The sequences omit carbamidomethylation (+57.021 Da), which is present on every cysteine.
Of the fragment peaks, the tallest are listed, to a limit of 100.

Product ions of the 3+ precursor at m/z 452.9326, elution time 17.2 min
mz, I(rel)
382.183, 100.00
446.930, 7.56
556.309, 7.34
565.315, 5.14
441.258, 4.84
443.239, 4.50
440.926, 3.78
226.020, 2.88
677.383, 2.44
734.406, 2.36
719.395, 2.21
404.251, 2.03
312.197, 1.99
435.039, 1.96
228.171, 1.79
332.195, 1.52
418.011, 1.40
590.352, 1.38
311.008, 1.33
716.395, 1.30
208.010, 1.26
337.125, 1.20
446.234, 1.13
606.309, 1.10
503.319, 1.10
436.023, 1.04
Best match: VKPANLGSSVGISK, probability 0.90
Modifications: none | Elemental formula: C59H105N17O19 | Monoisotopic mass: 1355.7773 Da | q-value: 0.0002 | Species: Staphylococcus aureus | Measured neutral mass: 1355.776 Da
Fragment ions:
404.251	y4+
503.319	y5+
590.352	y6+
677.383	y7+
734.406	y8+
565.315	y12++
228.171	b2+
312.197	b6++
716.395	y8-H2O+
556.309	y12-H2O++
332.195	b7-NH3++
446.930	parent-H2O+++

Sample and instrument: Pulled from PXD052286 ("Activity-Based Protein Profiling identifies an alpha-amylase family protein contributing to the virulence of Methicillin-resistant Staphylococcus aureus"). Species: Staphylococcus aureus. For digestion, trypsin was used. Acquired on LTQ Orbitrap with CID.